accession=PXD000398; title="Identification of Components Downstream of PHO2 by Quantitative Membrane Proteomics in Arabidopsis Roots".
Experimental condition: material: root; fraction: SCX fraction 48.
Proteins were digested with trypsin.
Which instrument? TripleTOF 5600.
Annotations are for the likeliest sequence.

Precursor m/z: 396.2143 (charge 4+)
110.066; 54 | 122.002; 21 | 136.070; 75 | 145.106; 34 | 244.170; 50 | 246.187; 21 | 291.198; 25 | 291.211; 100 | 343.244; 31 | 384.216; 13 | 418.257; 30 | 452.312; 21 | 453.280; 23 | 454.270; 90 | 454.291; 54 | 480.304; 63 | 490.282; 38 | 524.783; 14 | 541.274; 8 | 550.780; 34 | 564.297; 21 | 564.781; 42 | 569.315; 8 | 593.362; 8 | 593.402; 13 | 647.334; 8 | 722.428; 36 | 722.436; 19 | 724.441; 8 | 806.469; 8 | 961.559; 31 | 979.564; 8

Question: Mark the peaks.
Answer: y1 at 291.21, y2 at 454.27, b2 at 343.24, b3 at 480.30, b5 at 722.43, b6(2+) at 418.26, b8 at 979.56, b8(2+) at 490.28, b9(2+) at 564.78, b8-H2O at 961.56, a3 at 452.31

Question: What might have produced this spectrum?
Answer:
- (+144.10)-VVHIELSGC(+45.99)YK(+144.10) (prob. 99%)

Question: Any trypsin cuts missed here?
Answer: None were missed.

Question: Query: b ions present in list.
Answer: b2, b3, b5, b6, b8 and b9.

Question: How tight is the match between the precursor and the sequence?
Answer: Calc. m/z 396.2147, error -1.1 ppm.